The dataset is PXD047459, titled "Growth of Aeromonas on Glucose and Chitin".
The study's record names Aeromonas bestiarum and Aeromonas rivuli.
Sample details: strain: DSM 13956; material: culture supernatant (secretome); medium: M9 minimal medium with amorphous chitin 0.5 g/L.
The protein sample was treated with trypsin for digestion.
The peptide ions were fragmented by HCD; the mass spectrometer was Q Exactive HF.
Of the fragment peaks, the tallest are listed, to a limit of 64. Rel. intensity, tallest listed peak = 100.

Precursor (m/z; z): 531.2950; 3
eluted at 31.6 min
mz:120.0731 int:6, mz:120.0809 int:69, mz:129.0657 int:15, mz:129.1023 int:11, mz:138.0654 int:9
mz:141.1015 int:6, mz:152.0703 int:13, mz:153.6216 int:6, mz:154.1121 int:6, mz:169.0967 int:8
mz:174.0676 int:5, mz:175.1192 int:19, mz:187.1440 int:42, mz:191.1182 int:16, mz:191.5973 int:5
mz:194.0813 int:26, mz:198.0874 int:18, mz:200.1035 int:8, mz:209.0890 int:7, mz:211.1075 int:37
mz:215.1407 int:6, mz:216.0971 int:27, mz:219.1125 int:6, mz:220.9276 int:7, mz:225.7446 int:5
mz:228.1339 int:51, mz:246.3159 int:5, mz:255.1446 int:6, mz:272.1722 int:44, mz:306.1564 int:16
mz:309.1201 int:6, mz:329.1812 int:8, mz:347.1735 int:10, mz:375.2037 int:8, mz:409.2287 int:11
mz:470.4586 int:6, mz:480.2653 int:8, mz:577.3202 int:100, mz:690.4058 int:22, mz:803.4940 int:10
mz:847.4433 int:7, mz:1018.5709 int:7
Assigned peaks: [(577.3202, "y5"), (120.0809, "imm(F)"), (228.1339, "b2"), (272.1722, "y2"), (211.1075, "b2-NH3"), (216.0971, "internal QS"), (690.4058, "y6"), (175.1192, "y1"), (198.0874, "internal QS-H2O"), (306.1564, "internal PAH"), (191.1182, "internal FA-CO"), (409.2287, "y3"), (347.1735, "internal QFA"), (803.4940, "y7"), (329.1812, "internal SQI"), (480.2653, "y4"), (200.1035, "internal AQ"), (169.0967, "internal PA"), (375.2037, "b3"), (1018.5709, "y9"), (219.1125, "internal FA"), (255.1446, "y2-NH3"), (141.1015, "internal PA-CO")]
Peptide call: VQFAQSQILPAHPR
Conf.: 0.99
Mass error: +0.1 ppm | Precursor neutral mass: 1590.863 Da